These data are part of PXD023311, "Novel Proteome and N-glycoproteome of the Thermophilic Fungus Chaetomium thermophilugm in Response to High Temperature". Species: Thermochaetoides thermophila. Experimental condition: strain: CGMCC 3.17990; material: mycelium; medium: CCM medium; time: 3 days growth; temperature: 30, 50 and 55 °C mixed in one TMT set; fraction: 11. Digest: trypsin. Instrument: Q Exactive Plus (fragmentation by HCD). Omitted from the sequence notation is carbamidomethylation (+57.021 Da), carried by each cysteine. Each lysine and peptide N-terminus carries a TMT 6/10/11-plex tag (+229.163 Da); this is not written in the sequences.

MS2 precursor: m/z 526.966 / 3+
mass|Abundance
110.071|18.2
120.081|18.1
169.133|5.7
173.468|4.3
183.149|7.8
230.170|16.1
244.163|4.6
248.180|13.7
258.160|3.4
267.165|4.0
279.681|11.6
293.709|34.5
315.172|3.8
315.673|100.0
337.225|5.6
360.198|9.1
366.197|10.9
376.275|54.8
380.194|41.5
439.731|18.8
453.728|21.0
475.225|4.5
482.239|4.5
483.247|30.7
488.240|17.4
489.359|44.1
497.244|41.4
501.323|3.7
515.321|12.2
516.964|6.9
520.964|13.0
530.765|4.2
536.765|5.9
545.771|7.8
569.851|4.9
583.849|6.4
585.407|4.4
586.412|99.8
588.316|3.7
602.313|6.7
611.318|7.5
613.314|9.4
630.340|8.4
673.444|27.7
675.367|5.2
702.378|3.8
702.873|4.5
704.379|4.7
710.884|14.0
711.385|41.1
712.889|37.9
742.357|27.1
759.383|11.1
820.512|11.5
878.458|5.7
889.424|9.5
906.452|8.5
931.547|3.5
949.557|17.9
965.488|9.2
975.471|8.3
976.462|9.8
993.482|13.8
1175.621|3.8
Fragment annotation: [(120.081, "Imm-F"), (230.170, "intact tag"), (258.160, "b2++"), (293.709, "y3++"), (315.673, "b3++"), (337.225, "y4++"), (376.275, "y1"), (380.194, "b4++"), (453.728, "b5++"), (488.240, "b6-H2O++"), (489.359, "y2"), (497.244, "b6++"), (520.964, "precursor-H2O+++"), (536.765, "b7-H2O++"), (545.771, "b7++"), (586.412, "y3"), (588.316, "y8-H2O++"), (602.313, "b8++"), (613.314, "b3-NH3"), (630.340, "b3"), (673.444, "y4"), (742.357, "b4-NH3"), (759.383, "b4"), (820.512, "y5"), (878.458, "a5"), (889.424, "b5-NH3"), (906.452, "b5"), (931.547, "y6-H2O"), (949.557, "y6"), (965.488, "a6"), (975.471, "b6-H2O"), (976.462, "b6-NH3"), (993.482, "b6"), (1175.621, "y8-H2O")]
Call: REDEFSPLK
Confidence: near certain
Other contenders: nothing close
Modifications: only the fixed ones
Calculated monoisotopic mass: 1577.8819 Da
Explained intensity: 70%
Cleavages seen: 7 of 8
Species: Chaetomium thermophilum
Neutral mass: 1577.876 Da
Residues whose order the peaks leave open: R1-E2